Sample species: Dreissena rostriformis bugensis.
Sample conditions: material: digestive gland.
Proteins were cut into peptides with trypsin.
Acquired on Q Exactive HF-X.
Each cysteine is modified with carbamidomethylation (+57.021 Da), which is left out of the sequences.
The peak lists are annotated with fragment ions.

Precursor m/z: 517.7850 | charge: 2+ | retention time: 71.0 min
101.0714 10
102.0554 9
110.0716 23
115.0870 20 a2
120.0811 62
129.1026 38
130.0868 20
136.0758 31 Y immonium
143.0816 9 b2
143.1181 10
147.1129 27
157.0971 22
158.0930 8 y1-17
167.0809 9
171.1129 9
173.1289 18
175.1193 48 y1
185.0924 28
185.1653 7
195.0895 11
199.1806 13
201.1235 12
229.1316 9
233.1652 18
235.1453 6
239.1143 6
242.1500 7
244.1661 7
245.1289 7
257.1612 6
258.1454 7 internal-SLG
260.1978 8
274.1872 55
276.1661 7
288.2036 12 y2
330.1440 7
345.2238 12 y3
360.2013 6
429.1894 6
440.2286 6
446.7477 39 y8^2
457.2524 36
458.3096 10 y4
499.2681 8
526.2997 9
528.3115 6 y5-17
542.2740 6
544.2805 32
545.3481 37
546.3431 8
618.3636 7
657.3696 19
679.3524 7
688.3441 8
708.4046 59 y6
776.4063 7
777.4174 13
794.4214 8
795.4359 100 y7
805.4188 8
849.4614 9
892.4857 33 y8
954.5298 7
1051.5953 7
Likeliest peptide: AAPSYSLGIR
Confidence: very high, 99%
Elemental formula: C46H75N13O14
Calculated mass: 1033.5556 Da
Mass error: -0.2 ppm
Matched intensity: 35%
Backbone bonds with an ion: 7 of 9
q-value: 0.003
Protein match: Outer dense fiber protein 3-like protein 2 (DPMN_111675, A0A9D4KEA7)
Peptide ends: one end was not made by the enzyme
Order not fixed by the main ion series: Y5-S6